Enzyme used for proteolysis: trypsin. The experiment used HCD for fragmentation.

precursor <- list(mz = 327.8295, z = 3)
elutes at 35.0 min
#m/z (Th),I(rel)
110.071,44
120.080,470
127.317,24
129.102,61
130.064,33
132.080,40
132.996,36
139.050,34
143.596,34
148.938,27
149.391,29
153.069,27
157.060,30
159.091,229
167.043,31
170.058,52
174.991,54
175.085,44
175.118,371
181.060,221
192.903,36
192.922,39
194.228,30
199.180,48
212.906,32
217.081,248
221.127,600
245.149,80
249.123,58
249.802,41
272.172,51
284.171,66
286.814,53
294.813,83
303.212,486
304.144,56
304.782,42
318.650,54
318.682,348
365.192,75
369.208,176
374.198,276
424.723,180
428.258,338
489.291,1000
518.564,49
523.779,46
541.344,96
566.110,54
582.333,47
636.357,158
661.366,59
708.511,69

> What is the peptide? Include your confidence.
DETFWKR, very strong

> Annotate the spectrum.
| m/z | ion |
|---|---|
| 489.291 | y(3) |
| 221.127 | TF-CO internal |
| 303.212 | y(2) |
| 120.080 | immonium F |
| 175.118 | y(1) |
| 318.682 | y(4)++ |
| 217.081 | a(2) |
| 159.091 | immonium W |
| 424.723 | y(6)-H2O++ |
| 369.208 | y(5)++ |
| 636.357 | y(4) |
| 245.149 | y(3)++ |
| 249.123 | TF internal |
| 143.596 | y(2)-NH3++ |